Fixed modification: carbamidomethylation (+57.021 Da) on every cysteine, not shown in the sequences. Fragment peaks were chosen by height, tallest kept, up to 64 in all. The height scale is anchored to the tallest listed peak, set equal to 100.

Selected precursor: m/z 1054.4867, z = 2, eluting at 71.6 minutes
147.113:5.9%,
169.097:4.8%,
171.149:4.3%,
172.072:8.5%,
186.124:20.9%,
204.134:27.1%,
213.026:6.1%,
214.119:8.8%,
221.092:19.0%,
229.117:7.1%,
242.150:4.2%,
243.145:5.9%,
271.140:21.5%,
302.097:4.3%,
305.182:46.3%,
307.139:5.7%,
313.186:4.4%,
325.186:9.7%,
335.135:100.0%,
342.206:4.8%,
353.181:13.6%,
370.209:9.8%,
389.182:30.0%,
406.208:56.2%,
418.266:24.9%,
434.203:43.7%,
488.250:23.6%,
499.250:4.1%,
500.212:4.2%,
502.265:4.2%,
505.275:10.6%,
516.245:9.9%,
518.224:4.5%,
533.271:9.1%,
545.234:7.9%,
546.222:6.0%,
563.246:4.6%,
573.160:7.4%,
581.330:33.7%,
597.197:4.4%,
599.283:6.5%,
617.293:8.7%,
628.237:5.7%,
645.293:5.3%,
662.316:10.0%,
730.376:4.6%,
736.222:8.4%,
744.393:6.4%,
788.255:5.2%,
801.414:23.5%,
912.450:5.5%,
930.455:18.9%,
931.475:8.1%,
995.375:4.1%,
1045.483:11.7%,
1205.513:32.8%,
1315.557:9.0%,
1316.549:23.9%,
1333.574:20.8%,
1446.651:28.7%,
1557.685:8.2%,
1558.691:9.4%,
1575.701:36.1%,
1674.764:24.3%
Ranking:
* YGNVVELQCDEGYYLTGK, 99%
Mods: only the fixed ones | Elemental formula: C93H138N22O32S | Calculated mass: 2106.9568 Da | Explained intensity: 79% | Bond coverage: 16 of 17 | Source protein: Sushi, von Willebrand factor type A, EGF and pentraxin domain-containing protein 1 (DPMN_082738, A0A9D3Y9T2) | Position in protein: 2866-2883 | Species: Dreissena polymorpha | Observed mass: 2106.959 Da
Peak identities:
147.113:5.9% (y1+),
169.097:4.8% (?),
171.149:4.3% (?),
172.072:8.5% (internal-GN),
186.124:20.9% (y2-H2O+),
204.134:27.1% (y2+),
213.026:6.1% (?),
214.119:8.8% (internal-NV),
221.092:19.0% (b2+),
229.117:7.1% (internal-VE),
242.150:4.2% (internal-LQ),
243.145:5.9% (?),
271.140:21.5% (internal-GNV),
302.097:4.3% (internal-DEG),
305.182:46.3% (y3+),
307.139:5.7% (a3+),
313.186:4.4% (internal-NVV),
325.186:9.7% (?),
335.135:100.0% (b3+),
342.206:4.8% (?),
353.181:13.6% (?),
370.209:9.8% (internal-GNVV),
389.182:30.0% (?),
406.208:56.2% (a4+),
418.266:24.9% (y4+),
434.203:43.7% (b4+),
488.250:23.6% (?),
499.250:4.1% (?),
500.212:4.2% (?),
502.265:4.2% (?),
505.275:10.6% (a5+),
516.245:9.9% (b5-NH3+),
518.224:4.5% (?),
533.271:9.1% (b5+),
545.234:7.9% (?),
546.222:6.0% (?),
563.246:4.6% (?),
573.160:7.4% (?),
581.330:33.7% (y5+),
597.197:4.4% (?),
599.283:6.5% (?),
617.293:8.7% (?),
628.237:5.7% (?),
645.293:5.3% (b6-NH3+),
662.316:10.0% (b6+),
730.376:4.6% (?),
736.222:8.4% (?),
744.393:6.4% (y6+),
788.255:5.2% (?),
801.414:23.5% (y7+),
912.450:5.5% (y8-H2O+),
930.455:18.9% (y8+),
931.475:8.1% (?),
995.375:4.1% (?),
1045.483:11.7% (y9+),
1205.513:32.8% (y10+),
1315.557:9.0% (y11-H2O+),
1316.549:23.9% (y11-NH3+),
1333.574:20.8% (y11+),
1446.651:28.7% (y12+),
1557.685:8.2% (y13-H2O+),
1558.691:9.4% (y13-H2O+ M+1),
1575.701:36.1% (y13+),
1674.764:24.3% (y14+)

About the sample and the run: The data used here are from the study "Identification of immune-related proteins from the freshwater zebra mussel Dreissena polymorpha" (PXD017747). Sample: Dreissena polymorpha. Protease: trypsin. Acquisition was done on Q Exactive HF.